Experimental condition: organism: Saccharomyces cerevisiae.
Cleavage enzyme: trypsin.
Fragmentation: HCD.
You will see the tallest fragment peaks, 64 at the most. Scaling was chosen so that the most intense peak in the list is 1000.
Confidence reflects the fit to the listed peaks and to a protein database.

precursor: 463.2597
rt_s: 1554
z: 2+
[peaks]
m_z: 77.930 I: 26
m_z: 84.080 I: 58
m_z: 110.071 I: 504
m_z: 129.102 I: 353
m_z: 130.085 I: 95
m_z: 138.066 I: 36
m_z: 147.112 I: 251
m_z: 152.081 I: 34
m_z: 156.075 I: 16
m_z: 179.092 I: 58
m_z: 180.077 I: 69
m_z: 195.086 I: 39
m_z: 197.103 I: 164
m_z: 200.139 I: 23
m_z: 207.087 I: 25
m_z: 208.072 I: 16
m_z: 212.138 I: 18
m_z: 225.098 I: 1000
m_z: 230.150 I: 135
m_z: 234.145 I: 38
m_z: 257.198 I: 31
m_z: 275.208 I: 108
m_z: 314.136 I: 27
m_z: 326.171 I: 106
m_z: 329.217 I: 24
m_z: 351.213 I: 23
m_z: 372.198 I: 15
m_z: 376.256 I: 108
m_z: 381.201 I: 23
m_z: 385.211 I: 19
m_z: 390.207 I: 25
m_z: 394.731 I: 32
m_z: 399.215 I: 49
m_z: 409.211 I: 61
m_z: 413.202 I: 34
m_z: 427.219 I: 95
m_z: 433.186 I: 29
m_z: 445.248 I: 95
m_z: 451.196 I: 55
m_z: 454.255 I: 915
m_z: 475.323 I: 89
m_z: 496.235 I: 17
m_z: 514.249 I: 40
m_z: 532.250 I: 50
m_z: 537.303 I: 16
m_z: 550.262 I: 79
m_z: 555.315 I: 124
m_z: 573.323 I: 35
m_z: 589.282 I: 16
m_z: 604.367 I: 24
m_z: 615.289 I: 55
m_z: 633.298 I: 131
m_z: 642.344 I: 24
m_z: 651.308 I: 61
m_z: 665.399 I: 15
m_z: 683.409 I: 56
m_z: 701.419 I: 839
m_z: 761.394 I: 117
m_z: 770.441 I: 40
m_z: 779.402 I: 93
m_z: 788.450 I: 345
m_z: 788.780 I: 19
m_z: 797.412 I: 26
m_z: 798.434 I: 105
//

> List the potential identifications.
HSPEVTKK
Confidence in the match: very high

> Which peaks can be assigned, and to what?
y(1) 147.112
y(2) 275.208
y(3) 376.256
y(4) 475.323
y(5) 604.367
y(6) 701.419
y(6) 2+ 351.213
y(7) 788.450
y(7) 2+ 394.731
b(2) 225.098
b(4) 451.196
b(5) 550.262
b(6) 651.308
b(7) 779.402
b(7) 2+ 390.207
y(1)-H2O 129.102
y(1)-NH3 130.085
y(2)-H2O 257.198
y(6)-H2O 683.409
y(7)-H2O 770.441
b(2)-H2O 207.087
b(4)-H2O 433.186
b(5)-H2O 532.250
b(6)-H2O 633.298
b(7)-H2O 761.394
b(7)-H2O 2+ 381.201
a(2) 197.103
prec-H2O 2+ 454.255
internal TK-H2O 212.138
internal TK 230.150
internal SPE 314.136
internal PEV 326.171
internal VTK 329.217
internal SPEV 413.202
internal PEVT 427.219
internal PEVTK 555.315
immonium K-NH3 84.080
immonium H 110.071

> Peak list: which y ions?
y1, y2, y3, y4, y5, y6 and y7.